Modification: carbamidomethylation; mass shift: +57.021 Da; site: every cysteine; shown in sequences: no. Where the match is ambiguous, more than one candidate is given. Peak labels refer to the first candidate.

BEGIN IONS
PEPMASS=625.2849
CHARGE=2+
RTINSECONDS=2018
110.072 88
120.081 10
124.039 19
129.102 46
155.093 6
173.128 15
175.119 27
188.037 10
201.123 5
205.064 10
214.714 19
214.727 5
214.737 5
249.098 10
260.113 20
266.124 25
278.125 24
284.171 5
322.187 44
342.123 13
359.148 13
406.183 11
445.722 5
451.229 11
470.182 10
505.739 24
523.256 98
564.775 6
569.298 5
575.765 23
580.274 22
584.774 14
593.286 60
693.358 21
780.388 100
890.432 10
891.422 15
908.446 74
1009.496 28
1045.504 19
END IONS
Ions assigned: y1 +R 175.119, y2 +F 322.187, y3 +E 451.229, y4 +E 580.274, y5 +I 693.358, y6 +S 780.388, y7 +Q 908.446, y8 +H 1045.504, y8++ 523.256, b2 +GM[Oxidation] 205.064, b3 +H 342.123, b4 +Q 470.182, y7-H2O 890.432, y7-NH3 891.422, y7-H2O++ 445.722, b3-CH4SO 278.125, b4-CH4SO 406.183, parent-CH4SO++ 593.286, internal-SI-CO 173.128, internal-SI 201.123, internal-HQ 266.124, immonium H 110.072, immonium F 120.081
Candidates, best first:
#1 GM[Oxidation]HQSIEEFR	very strong
Calculated monoisotopic mass: 1248.5557 Da
Intensity explained: 74%
Organism: Mus musculus
Precursor neutral mass: 1248.555 Da
Order taken from the database: G1-M2

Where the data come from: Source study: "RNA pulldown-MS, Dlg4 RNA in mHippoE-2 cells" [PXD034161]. In terms of species, the sample is from Mus musculus. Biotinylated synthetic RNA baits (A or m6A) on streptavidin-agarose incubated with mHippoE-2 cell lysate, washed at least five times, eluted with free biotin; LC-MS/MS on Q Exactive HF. Sample conditions: strain: mHippoE-2; material: hippocampal cell line lysate; extract: RNA pulldown, streptavidin-agarose, biotin elution. Proteolysis was carried out with trypsin. MS/MS acquired on Q Exactive HF.